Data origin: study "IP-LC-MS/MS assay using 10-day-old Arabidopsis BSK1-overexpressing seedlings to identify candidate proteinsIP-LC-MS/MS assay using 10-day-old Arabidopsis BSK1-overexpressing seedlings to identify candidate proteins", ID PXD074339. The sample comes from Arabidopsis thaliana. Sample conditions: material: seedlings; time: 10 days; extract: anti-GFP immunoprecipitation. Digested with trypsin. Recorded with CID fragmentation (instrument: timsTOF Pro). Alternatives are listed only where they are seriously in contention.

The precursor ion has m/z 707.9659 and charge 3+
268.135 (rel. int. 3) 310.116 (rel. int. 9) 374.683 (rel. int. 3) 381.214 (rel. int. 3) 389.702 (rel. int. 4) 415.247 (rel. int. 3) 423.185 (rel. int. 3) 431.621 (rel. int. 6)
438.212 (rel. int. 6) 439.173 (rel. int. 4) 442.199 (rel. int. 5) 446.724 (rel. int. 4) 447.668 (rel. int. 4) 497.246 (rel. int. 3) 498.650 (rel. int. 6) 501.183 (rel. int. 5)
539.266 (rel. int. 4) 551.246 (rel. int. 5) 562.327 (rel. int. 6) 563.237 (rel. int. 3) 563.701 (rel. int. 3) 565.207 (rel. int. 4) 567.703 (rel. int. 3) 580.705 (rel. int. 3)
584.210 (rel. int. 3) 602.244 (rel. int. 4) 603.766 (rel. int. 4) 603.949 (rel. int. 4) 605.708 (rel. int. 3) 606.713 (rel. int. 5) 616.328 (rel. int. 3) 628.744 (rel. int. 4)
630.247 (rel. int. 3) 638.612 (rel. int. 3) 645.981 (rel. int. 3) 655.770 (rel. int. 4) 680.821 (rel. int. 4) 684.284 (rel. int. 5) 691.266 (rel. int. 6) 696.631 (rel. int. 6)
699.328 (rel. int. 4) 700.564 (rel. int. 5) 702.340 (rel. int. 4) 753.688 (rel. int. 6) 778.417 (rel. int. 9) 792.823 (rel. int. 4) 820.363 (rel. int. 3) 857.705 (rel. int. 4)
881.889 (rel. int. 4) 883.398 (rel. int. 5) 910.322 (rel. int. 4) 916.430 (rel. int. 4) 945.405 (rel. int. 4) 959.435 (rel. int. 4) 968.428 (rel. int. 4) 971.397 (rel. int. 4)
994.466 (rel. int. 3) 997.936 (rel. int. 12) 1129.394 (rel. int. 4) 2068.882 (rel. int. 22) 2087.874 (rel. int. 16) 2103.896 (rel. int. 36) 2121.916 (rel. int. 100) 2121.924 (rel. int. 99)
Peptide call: EGSSSDHEEGNTNTDSKEAK
Certainty: 90%
Mods: none
Precursor error: +1.3 ppm
Intensity explained: 8%
Observed mass: 2120.876 Da
Order not fixed by the main ion series: E1-G2, S3-N11, T14-D15, S16-K20
Marked peaks:
268.135 (rel. int. 3)(n/a) 310.116 (rel. int. 9)(n/a) 374.683 (rel. int. 3)(n/a) 381.214 (rel. int. 3)(n/a) 389.702 (rel. int. 4)(y7^2) 415.247 (rel. int. 3)(n/a) 423.185 (rel. int. 3)(n/a) 431.621 (rel. int. 6)(n/a)
438.212 (rel. int. 6)(y8-NH3^2) 439.173 (rel. int. 4)(n/a) 442.199 (rel. int. 5)(n/a) 446.724 (rel. int. 4)(y8^2) 447.668 (rel. int. 4)(n/a) 497.246 (rel. int. 3)(y9^2) 498.650 (rel. int. 6)(n/a) 501.183 (rel. int. 5)(n/a)
539.266 (rel. int. 4)(n/a) 551.246 (rel. int. 5)(n/a) 562.327 (rel. int. 6)(y5) 563.237 (rel. int. 3)(n/a) 563.701 (rel. int. 3)(n/a) 565.207 (rel. int. 4)(b11^2) 567.703 (rel. int. 3)(n/a) 580.705 (rel. int. 3)(n/a)
584.210 (rel. int. 3)(n/a) 602.244 (rel. int. 4)(n/a) 603.766 (rel. int. 4)(n/a) 603.949 (rel. int. 4)(n/a) 605.708 (rel. int. 3)(n/a) 606.713 (rel. int. 5)(b12-H2O^2) 616.328 (rel. int. 3)(n/a) 628.744 (rel. int. 4)(n/a)
630.247 (rel. int. 3)(n/a) 638.612 (rel. int. 3)(n/a) 645.981 (rel. int. 3)(n/a) 655.770 (rel. int. 4)(n/a) 680.821 (rel. int. 4)(n/a) 684.284 (rel. int. 5)(n/a) 691.266 (rel. int. 6)(n/a) 696.631 (rel. int. 6)(n/a)
699.328 (rel. int. 4)(n/a) 700.564 (rel. int. 5)(n/a) 702.340 (rel. int. 4)(n/a) 753.688 (rel. int. 6)(n/a) 778.417 (rel. int. 9)(n/a) 792.823 (rel. int. 4)(n/a) 820.363 (rel. int. 3)(n/a) 857.705 (rel. int. 4)(n/a)
881.889 (rel. int. 4)(n/a) 883.398 (rel. int. 5)(n/a) 910.322 (rel. int. 4)(n/a) 916.430 (rel. int. 4)(n/a) 945.405 (rel. int. 4)(n/a) 959.435 (rel. int. 4)(n/a) 968.428 (rel. int. 4)(y18^2) 971.397 (rel. int. 4)(n/a)
994.466 (rel. int. 3)(n/a) 997.936 (rel. int. 12)(n/a) 1129.394 (rel. int. 4)(b11) 2068.882 (rel. int. 22)(n/a) 2087.874 (rel. int. 16)(n/a) 2103.896 (rel. int. 36)(n/a) 2121.916 (rel. int. 100)(n/a) 2121.924 (rel. int. 99)(n/a)